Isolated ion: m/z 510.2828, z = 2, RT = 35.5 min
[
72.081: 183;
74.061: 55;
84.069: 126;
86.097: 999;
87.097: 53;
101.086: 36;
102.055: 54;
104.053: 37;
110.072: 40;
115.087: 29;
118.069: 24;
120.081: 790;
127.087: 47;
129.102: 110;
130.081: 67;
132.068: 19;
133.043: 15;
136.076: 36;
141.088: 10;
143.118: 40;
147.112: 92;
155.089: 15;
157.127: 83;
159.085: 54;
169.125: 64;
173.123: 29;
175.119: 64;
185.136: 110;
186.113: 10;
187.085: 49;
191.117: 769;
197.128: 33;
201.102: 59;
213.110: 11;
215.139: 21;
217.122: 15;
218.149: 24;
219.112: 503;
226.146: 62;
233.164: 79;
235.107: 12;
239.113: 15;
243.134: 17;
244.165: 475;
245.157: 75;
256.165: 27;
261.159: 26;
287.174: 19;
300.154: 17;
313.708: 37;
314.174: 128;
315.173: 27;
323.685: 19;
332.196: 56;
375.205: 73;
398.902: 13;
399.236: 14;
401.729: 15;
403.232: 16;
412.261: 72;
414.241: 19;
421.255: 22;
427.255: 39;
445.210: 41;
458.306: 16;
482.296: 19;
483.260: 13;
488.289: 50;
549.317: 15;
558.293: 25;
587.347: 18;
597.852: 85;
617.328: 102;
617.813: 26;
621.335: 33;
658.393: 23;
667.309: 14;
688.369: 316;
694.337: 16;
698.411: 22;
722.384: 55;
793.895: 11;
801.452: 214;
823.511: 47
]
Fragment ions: y1 +K 147.11, y2 +P 244.17, y3 +M 375.21, y4 +L 488.29, y5 +E 617.33, y6 +A 688.37, y7 +I 801.45, b2 +AF 219.11, b3 +I 332.20, b4 +A 403.23, y1-H2O 129.10, b2-H2O 201.10, a2 191.12, int EL-CO 215.14, int FI-CO 233.16, int EL 243.13, int FI 261.16, int IAEL 427.26, int AELM 445.21, imm. L/I 86.10, imm. E 102.06, imm. M 104.05, imm. F 120.08
Match: AFIAELMPK
Posterior probability: 0.99
Modified residues: none | Mass error: -1.1 ppm | Backbone bonds with an ion: 7 of 8 | From protein: Arginine N-succinyltransferase (astA, P0AE38) | Position in protein: 201-209 | Organism: Escherichia coli | Observed mass: 1018.551 Da

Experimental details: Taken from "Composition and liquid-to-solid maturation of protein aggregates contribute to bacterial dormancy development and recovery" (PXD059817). Organism: Escherichia coli. Conditions of this sample: material: cells; extract: insoluble protein aggregates (detergent-washed pellet). The protease used was trypsin. MS/MS acquired on Q Exactive HF.